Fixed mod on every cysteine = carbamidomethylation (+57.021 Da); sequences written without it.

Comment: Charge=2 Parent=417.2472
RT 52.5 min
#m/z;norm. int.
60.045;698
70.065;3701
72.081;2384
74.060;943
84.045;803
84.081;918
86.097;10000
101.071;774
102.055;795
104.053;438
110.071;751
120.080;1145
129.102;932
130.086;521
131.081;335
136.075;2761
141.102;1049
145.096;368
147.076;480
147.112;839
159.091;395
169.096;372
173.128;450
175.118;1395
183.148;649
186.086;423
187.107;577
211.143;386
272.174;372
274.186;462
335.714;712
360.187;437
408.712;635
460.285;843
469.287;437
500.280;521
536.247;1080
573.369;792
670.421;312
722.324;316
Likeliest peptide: YPLVSVR - near certain
PTMs: none | Chemical formula: C39H64N10O10 | Bonds covered: 5 of 6 | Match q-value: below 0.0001 | Protein match: FAD synthase (FLAD1, A0A671W929) | Position in protein: 220-226 | Species: Sparus aurata | Neutral mass: 832.480 Da | Residues the ladder does not order: V4-S5
Fragment matches: {"60.045": "immonium S", "70.065": "immonium P", "72.081": "immonium V", "86.097": "immonium L/I", "136.075": "immonium Y", "169.096": "int. VS-H2O", "175.118": "y1", "183.148": "int. PL-CO", "187.107": "int. VS", "211.143": "int. PL", "274.186": "y2", "335.714": "y6^2", "460.285": "y4", "573.369": "y5", "670.421": "y6"}

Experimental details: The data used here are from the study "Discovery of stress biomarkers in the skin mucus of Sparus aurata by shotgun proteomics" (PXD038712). Taxon: Sparus aurata. Sample conditions: material: skin mucus; treatment: hypoxia. Proteins were proteolysed with trypsin. The instrument was Q Exactive.